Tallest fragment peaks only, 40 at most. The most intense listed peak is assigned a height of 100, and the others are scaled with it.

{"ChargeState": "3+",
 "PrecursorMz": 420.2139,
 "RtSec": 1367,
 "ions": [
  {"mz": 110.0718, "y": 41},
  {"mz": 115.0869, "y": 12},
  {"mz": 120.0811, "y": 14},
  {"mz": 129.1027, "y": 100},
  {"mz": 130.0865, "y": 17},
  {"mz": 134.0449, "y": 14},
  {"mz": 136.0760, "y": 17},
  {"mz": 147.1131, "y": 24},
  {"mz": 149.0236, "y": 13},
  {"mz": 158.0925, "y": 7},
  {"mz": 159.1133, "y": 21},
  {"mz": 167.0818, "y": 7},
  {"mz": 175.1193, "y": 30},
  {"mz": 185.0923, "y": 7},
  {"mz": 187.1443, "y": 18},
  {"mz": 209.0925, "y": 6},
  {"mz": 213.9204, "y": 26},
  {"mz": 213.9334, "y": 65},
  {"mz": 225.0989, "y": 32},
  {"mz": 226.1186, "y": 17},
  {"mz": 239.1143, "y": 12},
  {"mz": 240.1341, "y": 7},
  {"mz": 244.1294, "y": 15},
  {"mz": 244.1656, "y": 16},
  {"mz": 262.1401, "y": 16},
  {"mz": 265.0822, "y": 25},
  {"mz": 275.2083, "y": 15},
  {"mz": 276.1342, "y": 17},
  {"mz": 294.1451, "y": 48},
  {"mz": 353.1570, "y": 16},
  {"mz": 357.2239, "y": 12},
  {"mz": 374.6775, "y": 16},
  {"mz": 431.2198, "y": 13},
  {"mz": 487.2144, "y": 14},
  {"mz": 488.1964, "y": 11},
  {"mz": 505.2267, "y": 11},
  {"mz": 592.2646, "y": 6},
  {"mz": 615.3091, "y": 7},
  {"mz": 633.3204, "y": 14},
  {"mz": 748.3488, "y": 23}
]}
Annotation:
ion	m/z
y1	134.0449
y2-H2O	244.1294
y2	262.1401
y6++	374.6775
y7++	431.2198
y4-H2O	487.2144
y4-NH3	488.1964
y4	505.2267
y5-H2O	615.3091
y5	633.3204
y6	748.3488
Top candidate: NPSVIDKQDKD
Certainty: 99%
Molecular formula: C52H87N15O21
Calculated monoisotopic mass: 1257.6201 Da
Explained intensity: 19%
Cleavages seen: 6 of 10
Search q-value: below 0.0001
Source protein: Complex I assembly factor TIMMDC1, mitochondrial (TIMMDC1, Q9NPL8)
Position in protein: 275-285
Taxon: Homo sapiens
Measured neutral mass: 1257.620 Da

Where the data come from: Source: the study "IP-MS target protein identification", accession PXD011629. Sample details: material: SDS-PAGE gel band of immunoprecipitate; treatment: immunoprecipitation with monoclonal antibody; extract: antibody pull-down, in-gel digest. Digestion of the proteins employed trypsin. Precursor fragmentation: HCD.